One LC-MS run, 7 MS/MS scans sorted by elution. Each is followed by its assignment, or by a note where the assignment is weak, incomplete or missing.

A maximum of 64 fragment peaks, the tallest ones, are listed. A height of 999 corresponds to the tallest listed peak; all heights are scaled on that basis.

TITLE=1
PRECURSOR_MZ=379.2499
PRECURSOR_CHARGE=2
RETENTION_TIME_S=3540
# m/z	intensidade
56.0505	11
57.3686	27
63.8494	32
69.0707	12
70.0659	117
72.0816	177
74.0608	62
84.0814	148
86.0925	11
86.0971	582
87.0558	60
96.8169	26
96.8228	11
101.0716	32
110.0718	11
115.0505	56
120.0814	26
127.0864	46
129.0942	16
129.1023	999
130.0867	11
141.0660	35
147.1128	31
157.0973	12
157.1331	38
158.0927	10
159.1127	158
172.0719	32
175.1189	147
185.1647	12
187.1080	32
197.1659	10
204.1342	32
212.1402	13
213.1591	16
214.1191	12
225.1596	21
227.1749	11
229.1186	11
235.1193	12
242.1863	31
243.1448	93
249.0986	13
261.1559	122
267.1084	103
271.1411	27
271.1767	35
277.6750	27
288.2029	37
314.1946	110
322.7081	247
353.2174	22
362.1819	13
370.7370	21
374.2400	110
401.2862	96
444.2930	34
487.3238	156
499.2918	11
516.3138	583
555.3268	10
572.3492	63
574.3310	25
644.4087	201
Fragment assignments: y1 +R 175.12 | y2 +L 288.20 | y3 +L 401.29 | y6 +GVS 644.41 | y6²⁺ 322.71 | y1-NH3 158.09 | y2-NH3 271.18 | y6-NH3²⁺ 314.19 | a3 242.19 | parent-NH3²⁺ 370.74 | Imm-V 72.08 | Imm-L/I 86.10
Leading candidate: LGVSLLR
Est. probability: 0.40

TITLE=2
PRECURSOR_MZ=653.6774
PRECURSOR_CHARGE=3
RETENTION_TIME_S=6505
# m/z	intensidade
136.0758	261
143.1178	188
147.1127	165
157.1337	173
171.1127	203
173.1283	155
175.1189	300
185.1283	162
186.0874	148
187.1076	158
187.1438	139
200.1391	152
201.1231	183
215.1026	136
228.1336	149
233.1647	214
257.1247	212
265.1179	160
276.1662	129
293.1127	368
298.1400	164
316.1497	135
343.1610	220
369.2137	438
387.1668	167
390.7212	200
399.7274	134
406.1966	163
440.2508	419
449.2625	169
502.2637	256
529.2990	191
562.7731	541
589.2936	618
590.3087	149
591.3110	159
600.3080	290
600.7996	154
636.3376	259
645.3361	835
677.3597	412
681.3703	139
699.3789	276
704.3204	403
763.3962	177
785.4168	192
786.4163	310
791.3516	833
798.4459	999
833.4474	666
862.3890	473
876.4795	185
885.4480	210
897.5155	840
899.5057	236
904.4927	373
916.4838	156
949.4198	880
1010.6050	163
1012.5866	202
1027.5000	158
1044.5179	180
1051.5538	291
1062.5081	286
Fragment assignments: y1 +R 175.12 | y2 +T 276.17 | y4 +PE 502.26 | y5 +S 589.29 | y6 +D 704.32 | y7 +S 791.35 | y8 +A 862.39 | y9 +S 949.42 | y10 +L 1062.51 | b7 699.38 | b8 +V 798.45 | b8²⁺ 399.73 | b9 +V 897.52 | b9²⁺ 449.26 | b10 +L 1010.61 | b7-H2O 681.37 | b8-H2O²⁺ 390.72 | b14-NH3²⁺ 677.36 | int TV-CO 173.13 | int TV 201.12
Leading candidate: LRAEAGTVVLSASDSPETR
Est. probability: 0.99
Modifications: none
Elemental formula: C81H139N25O31
Cleavages seen: 11 of 18
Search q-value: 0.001

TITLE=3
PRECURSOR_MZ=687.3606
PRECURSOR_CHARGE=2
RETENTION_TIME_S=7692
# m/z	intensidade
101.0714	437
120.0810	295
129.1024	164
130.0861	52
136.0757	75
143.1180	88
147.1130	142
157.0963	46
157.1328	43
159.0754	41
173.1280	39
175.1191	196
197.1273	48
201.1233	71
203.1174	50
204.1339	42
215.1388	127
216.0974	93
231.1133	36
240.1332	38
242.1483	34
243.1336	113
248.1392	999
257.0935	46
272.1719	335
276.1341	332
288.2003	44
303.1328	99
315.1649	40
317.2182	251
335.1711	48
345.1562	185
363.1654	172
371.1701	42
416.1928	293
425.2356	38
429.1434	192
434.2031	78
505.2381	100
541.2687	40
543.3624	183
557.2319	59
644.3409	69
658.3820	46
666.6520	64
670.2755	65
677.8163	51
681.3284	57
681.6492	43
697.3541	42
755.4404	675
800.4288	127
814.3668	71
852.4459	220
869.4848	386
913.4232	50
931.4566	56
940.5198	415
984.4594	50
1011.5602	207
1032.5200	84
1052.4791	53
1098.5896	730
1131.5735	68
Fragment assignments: y1 +R 175.12 | y2 +P 272.17 | y6 644.34 | y8 +GV 800.43 | y9 +M 931.46 | y10 +T 1032.52 | y11 +V 1131.57 | b2 +EI 243.13 | b4-H2O 425.24 | a2 215.14
Leading candidate: EIVTMGVTGVDPR
Est. probability: 0.65

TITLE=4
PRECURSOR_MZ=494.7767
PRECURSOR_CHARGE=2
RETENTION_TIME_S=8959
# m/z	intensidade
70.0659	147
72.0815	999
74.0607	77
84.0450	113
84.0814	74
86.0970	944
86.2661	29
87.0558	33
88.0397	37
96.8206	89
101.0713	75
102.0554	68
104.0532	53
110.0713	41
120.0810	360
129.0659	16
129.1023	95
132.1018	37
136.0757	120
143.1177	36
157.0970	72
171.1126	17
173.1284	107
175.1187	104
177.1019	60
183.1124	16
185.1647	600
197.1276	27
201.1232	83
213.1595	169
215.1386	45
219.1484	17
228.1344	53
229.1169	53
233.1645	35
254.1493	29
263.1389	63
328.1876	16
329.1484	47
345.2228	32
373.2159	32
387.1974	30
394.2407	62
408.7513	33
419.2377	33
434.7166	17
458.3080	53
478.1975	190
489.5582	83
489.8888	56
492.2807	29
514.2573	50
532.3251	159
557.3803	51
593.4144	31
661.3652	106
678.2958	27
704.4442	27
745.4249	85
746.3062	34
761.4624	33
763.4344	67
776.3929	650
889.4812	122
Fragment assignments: no assignments
Leading candidate: no peptide assigned

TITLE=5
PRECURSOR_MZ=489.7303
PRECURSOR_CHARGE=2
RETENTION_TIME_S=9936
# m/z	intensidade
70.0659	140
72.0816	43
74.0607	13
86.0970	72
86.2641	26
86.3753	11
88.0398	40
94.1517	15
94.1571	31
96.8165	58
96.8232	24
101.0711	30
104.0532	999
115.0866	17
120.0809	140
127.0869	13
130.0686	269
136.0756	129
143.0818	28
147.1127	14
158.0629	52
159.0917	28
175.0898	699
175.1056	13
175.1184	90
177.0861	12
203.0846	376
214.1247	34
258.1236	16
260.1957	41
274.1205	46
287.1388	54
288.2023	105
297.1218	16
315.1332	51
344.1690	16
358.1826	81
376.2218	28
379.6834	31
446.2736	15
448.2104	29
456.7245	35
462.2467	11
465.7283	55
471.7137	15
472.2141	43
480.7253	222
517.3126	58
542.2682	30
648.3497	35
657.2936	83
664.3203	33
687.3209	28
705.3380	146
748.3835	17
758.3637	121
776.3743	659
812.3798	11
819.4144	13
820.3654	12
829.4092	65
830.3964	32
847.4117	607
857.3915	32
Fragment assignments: no assignments
Leading candidate: unidentified

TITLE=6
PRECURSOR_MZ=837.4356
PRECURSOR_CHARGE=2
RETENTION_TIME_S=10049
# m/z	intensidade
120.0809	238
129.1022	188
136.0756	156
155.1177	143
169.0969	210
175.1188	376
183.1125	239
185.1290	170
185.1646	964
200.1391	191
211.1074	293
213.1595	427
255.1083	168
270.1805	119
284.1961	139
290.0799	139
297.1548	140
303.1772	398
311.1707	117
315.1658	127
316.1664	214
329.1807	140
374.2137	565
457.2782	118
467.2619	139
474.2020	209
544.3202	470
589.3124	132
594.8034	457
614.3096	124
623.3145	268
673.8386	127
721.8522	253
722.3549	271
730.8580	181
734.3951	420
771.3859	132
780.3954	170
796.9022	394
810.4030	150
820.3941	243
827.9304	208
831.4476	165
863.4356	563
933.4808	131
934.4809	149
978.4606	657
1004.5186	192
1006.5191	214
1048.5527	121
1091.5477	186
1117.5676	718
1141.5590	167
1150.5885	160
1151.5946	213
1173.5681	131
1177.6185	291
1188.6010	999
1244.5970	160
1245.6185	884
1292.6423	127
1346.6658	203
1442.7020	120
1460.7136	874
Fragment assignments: no assignments
Leading candidate: none found

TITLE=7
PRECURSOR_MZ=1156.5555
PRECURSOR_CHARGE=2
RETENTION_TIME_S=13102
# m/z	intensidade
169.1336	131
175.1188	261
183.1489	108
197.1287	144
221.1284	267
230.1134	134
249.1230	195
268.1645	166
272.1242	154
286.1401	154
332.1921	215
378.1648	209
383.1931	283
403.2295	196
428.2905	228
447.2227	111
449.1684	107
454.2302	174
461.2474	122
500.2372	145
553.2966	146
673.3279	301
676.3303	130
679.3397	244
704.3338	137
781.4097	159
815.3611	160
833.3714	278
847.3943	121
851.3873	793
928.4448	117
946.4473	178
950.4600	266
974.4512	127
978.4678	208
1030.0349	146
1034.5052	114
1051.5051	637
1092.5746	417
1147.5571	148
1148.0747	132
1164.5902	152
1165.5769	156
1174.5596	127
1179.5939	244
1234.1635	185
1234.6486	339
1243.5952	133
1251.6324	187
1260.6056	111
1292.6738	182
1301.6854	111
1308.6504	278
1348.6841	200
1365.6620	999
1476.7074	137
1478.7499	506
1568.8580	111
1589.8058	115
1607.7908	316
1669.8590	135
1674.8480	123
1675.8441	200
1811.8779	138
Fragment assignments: no assignments
Leading candidate: not identified

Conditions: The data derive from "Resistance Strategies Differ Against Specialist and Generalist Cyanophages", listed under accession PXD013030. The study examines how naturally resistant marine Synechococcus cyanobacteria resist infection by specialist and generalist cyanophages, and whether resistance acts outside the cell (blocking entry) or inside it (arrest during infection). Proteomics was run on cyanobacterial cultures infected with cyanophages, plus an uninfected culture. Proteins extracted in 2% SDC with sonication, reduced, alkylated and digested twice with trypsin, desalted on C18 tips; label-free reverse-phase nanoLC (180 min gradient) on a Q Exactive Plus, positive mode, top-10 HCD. Recorded for this sample: organism: Synechococcus; treatment: uninfected. The proteins underwent trypsin digestion. Frag. method: HCD.